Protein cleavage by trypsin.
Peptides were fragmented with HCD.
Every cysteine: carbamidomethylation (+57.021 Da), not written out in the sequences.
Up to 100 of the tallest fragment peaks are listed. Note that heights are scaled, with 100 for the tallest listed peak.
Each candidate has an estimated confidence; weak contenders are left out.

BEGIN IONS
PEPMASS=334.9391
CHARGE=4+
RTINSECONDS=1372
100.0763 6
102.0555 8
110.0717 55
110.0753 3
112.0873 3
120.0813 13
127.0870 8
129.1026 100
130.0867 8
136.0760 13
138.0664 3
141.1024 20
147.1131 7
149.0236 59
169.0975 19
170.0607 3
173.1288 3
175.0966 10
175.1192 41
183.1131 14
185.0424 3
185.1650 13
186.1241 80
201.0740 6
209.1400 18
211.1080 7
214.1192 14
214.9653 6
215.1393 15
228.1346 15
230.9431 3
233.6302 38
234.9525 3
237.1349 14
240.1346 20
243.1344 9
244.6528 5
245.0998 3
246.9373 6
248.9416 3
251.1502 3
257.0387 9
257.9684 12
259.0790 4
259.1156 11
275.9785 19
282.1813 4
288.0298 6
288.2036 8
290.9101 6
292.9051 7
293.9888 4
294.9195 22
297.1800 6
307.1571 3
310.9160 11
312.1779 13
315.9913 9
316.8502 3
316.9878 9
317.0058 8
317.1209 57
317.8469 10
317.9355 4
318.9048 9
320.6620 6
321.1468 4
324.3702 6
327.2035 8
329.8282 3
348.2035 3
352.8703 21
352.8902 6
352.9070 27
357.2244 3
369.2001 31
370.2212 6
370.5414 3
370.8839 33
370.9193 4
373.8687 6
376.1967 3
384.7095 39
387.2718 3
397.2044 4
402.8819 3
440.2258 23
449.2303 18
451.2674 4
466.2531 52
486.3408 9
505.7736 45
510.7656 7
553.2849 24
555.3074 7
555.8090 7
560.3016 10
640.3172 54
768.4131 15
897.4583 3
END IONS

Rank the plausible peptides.
LNVLEKSSPGHR
Probability correct: 99%

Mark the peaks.
imm H at 110.0717, y6 at 640.3172, y4 at 466.2531, y9²⁺ at 505.7736, y1 at 175.1192, y7²⁺ at 384.7095, y4²⁺ at 233.6302, y3 at 369.2001, y5 at 553.2849, y8-H2O²⁺ at 440.2258, y8²⁺ at 449.2303, b2 at 228.1346, y7 at 768.4131, y2 at 312.1779, imm E at 102.0555, b3 at 327.2035, b2-NH3 at 211.1080, y10²⁺ iso1 at 555.8090, y10²⁺ at 555.3074, y6²⁺ at 320.6620, imm R-NH3 at 112.0873, y10³⁺ at 370.5414, y7-NH3²⁺ at 376.1967, y8 at 897.4583